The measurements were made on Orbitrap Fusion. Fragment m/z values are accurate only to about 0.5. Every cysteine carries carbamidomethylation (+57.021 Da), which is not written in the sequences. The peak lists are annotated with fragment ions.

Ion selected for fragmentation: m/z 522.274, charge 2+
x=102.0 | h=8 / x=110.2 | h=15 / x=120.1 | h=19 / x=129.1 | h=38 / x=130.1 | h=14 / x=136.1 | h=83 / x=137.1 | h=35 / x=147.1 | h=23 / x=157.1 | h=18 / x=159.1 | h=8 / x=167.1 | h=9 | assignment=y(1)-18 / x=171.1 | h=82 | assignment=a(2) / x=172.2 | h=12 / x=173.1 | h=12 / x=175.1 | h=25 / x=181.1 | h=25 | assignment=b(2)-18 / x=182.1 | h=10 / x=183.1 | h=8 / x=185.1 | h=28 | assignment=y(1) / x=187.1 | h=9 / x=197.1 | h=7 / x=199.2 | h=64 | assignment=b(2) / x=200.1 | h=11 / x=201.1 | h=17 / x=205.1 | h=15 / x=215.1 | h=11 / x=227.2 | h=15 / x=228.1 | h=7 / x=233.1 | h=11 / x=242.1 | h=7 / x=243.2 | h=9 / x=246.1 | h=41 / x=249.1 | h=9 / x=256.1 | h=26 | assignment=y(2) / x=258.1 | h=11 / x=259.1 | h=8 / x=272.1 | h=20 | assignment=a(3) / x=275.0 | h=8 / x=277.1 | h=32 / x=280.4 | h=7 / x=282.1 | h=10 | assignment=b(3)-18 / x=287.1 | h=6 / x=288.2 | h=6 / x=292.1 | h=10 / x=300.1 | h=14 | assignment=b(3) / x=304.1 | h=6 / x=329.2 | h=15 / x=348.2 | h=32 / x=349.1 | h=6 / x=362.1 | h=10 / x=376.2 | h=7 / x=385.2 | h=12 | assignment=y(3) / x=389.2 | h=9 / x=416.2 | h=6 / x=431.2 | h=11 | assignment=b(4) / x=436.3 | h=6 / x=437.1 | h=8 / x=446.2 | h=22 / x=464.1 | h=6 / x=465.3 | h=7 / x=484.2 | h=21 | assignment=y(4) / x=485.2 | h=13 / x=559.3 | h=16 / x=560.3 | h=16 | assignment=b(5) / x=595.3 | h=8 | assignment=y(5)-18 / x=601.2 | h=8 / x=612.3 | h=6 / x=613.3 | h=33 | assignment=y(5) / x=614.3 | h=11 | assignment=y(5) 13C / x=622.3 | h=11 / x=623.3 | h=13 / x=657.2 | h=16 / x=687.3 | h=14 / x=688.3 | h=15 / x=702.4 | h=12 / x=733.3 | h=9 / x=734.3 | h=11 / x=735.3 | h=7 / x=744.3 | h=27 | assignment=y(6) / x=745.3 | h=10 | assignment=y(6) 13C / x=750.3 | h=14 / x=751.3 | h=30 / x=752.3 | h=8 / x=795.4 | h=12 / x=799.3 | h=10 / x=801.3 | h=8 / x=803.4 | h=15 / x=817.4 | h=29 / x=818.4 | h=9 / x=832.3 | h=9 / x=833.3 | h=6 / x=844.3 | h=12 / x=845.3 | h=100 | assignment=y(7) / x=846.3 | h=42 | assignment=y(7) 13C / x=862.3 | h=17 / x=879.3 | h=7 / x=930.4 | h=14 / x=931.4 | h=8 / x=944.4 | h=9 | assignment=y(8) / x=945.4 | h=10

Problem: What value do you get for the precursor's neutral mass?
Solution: It is 1042.533 Da, since (m/z − 1.00728) × 2 gives that value.

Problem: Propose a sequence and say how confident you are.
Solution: VVTMEVEAR[+10.0083], high, 99%

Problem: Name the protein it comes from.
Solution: Copine-1 (CPNE1, Q99829), residues 139 to 147.

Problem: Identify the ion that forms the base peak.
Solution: The peak at m/z 845.3 is the ion y(7), which here means the last 7 residues (TMEVEAR), charge 1+.

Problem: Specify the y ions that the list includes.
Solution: y1, y2, y3, y4, y5, y6, y7 and y8.

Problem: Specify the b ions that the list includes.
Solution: b2, b3, b4 and b5.